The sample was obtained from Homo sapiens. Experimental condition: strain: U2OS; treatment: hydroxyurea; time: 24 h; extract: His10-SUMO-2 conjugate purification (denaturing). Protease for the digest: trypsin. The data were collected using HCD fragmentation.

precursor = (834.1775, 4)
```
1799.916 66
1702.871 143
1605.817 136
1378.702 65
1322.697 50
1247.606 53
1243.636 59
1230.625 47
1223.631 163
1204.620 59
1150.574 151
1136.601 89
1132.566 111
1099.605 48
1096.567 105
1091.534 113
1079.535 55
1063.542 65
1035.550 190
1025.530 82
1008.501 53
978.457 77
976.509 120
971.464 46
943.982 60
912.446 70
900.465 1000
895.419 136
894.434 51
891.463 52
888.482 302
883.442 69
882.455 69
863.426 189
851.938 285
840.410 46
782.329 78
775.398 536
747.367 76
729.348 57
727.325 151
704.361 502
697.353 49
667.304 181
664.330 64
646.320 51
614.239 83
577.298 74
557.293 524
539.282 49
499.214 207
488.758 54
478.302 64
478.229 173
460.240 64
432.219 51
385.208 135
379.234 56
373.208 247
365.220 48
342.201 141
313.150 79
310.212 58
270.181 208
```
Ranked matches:
#1 (+43.01)-ILDPNTGEPAPVLSSPPPADVSTFLAFPSPEK [very strong, 98%]
Chemical formula: C152H233N35O49
Calculated mass: 3332.6816 Da
Precursor error: -0.2 ppm
Backbone bonds with an ion: 17 of 31
Source protein: Ran GTPase-activating protein 1 (RANGAP1, P46060)
Protein's organism: Homo sapiens
Order taken from the database: I1-L2, P4-T6, G7-S14, P18-D20, P30-K32
Peaks accounted for: [(270.181, "b2"), (310.212, "int PVL"), (313.150, "int PNT"), (365.220, "int PAPV"), (373.208, "y3"), (385.208, "b3"), (460.240, "y4"), (478.229, "int PPPAD"), (478.302, "int PAPVL"), (499.214, "int PNTGE"), (539.282, "y5-H2O"), (557.293, "y5"), (577.298, "int PPPADV"), (697.353, "b6"), (704.361, "y6"), (775.398, "y7"), (851.938, "y16^2"), (888.482, "y8"), (891.463, "y17-H2O^2"), (900.465, "y17^2"), (943.982, "y18^2"), (1035.550, "y9"), (1136.601, "y10"), (1223.631, "y11"), (1322.697, "y12"), (1605.817, "y15"), (1702.871, "y16"), (1799.916, "y17")]